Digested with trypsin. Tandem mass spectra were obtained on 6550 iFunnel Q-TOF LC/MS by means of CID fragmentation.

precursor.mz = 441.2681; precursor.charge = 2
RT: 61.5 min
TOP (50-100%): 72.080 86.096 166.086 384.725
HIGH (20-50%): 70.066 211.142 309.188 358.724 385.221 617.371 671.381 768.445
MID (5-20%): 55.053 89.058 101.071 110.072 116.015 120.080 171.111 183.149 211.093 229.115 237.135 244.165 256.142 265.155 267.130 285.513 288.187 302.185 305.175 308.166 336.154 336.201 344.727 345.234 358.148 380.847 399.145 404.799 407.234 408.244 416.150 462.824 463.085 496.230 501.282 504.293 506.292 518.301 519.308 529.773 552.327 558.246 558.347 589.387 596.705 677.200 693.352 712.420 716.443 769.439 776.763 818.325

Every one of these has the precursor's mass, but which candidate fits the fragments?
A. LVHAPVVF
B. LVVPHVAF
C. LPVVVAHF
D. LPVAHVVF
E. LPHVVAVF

LPVAHVVF, choice D. b and y ions matched: 9 for A, 5 for B, 8 for C, 13 for D and 11 for E.

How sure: 95%
What each peak is: 166.086 y1; 265.155 y2; 501.282 y4; 671.381 y6; 336.201 y6^2+; 768.445 y7; 384.725 y7^2+; 211.142 b2; 518.301 b5; 617.371 b6; 309.188 b6^2+; 716.443 b7; 358.724 b7^2+; 183.149 a2; 171.111 VA internal; 237.135 HV internal; 504.293 PVAHV internal; 70.066 imm P; 72.080 imm V; 86.096 imm L/I; 110.072 imm H; 120.080 imm F